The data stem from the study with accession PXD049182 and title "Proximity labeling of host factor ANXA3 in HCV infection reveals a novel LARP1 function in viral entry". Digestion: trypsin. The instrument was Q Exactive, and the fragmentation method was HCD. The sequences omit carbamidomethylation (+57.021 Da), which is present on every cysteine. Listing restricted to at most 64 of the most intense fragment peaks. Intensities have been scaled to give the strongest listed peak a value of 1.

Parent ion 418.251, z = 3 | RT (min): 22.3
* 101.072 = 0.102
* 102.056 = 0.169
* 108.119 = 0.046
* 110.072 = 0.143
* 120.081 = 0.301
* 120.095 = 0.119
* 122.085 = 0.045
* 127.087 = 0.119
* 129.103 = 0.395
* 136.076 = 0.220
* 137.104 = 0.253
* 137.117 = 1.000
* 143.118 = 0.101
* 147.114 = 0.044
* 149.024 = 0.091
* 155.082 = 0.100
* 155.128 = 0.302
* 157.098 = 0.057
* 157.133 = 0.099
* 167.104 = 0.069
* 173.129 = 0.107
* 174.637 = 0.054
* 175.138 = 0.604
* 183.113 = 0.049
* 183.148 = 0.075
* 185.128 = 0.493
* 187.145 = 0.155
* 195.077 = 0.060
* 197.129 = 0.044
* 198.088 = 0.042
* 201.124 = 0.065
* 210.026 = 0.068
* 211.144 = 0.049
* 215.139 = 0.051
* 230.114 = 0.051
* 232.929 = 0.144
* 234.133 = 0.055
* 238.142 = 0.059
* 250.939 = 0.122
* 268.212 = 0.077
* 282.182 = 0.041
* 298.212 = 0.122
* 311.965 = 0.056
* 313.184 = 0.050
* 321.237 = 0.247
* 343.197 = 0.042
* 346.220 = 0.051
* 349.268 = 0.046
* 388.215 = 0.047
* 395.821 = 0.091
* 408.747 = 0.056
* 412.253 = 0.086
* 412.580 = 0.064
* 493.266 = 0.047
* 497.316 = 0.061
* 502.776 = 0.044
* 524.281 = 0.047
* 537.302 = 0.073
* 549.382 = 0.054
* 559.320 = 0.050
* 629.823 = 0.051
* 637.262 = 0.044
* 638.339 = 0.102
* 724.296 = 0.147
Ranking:
- GPNK[Label:13C(6)15N(2)]HTLTQIK[Label:13C(6)15N(2)] (confidence 35%)
Fragment assignments: 155.128 y(1) | 268.212 y(2) | 497.316 y(4) | 155.082 b(2) | 493.266 b(9)++ | 137.117 y(1)-H2O | 524.281 b(5)-H2O | 127.087 a(2) | 412.580 parent-NH3+++ | 101.072 Q immonium | 110.072 H immonium